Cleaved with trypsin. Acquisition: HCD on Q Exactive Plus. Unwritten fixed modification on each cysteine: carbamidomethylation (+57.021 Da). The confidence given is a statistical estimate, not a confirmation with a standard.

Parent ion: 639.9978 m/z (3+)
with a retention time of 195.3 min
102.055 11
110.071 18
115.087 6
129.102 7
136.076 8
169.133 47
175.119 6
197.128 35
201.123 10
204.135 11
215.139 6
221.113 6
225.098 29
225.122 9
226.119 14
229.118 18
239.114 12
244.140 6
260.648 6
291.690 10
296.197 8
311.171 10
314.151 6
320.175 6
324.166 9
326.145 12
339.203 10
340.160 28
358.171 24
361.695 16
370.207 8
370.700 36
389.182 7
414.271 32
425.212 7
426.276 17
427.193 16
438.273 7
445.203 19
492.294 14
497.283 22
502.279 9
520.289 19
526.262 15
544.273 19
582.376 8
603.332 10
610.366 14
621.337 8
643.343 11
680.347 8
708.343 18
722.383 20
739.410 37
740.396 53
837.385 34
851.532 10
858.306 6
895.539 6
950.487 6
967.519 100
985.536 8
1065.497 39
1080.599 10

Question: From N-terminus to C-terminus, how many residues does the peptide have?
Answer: 17 residues.

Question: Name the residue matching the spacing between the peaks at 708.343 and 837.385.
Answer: Gap: 129.042 | Match: glutamate (E) | Residue mass: 129.043

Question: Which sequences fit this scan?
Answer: SRLS[Phospho]AIEIDIPVVSHTT
Probability: 0.95

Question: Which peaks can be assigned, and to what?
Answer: 102.055 [y1-H2O], 110.071 [immonium H], 169.133 [internal-PV-CO], 197.128 [internal-PV], 201.123 [internal-ID-CO], 221.113 [y2], 225.098 [internal-SH], 229.118 [internal-ID], 239.114 [internal-HT], 244.140 [b2], 296.197 [internal-PVV], 324.166 [internal-VSH], 326.145 [internal-SHT], 340.160 [y3-H2O], 358.171 [y3], 361.695 [y7-H2O++], 370.207 [b7-H3PO4++], 370.700 [y7++], 425.212 [internal-VSHT], 427.193 [y4-H2O], 445.203 [y4], 497.283 [b5-H3PO4], 520.289 [internal-PVVSH], 526.262 [y5-H2O], 544.273 [y5], 610.366 [b6-H3PO4], 621.337 [internal-PVVSHT], 643.343 [y6], 680.347 [a6], 708.343 [b6], 722.383 [y7-H2O], 739.410 [b7-H3PO4], 740.396 [y7], 837.385 [b7], 967.519 [b9-H3PO4], 1065.497 [b9], 1080.599 [b10-H3PO4]

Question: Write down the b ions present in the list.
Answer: b2, b6, b7 and b9.

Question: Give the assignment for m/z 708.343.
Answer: Peak at m/z 708.343, assigned b6: the first 6 residues (SRLSAI), charge 1+.

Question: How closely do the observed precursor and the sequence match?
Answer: That is an error of +5.6 ppm, since the calculated m/z is 639.9942.

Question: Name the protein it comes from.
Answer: Claudin-12 (CLDN12, P56749), residues 228 to 244.